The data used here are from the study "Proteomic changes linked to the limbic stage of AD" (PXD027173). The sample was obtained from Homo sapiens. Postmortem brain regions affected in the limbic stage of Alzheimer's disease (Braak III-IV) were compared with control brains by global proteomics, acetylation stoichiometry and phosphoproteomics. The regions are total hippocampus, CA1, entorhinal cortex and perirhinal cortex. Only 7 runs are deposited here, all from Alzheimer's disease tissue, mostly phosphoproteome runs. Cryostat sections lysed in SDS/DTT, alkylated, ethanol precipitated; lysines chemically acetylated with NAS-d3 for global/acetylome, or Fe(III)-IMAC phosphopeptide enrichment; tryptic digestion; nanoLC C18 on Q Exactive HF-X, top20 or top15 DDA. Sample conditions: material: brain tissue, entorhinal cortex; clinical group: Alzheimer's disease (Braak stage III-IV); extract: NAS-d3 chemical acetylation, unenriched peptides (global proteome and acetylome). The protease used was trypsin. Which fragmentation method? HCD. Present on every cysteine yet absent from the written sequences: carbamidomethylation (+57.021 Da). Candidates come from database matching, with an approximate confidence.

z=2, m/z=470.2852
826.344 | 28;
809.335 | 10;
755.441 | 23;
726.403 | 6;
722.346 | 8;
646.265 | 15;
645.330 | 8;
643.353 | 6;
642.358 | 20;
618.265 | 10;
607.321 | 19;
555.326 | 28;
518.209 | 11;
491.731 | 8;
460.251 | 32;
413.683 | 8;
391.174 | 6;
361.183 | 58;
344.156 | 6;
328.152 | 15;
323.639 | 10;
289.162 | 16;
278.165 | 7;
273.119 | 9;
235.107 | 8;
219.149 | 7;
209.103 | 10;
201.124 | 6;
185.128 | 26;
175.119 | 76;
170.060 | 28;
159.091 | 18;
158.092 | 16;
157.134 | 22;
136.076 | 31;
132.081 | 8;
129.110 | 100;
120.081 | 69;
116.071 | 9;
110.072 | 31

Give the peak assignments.
175.12 y1; 555.33 y5; 278.17 y5(2+); 642.36 y6; 755.44 y7; 185.13 b2; 158.09 y1-17; 157.13 a2

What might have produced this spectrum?
IALSPSPVR
Posterior probability: 0.99
Runners-up: nothing close

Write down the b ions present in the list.
b2.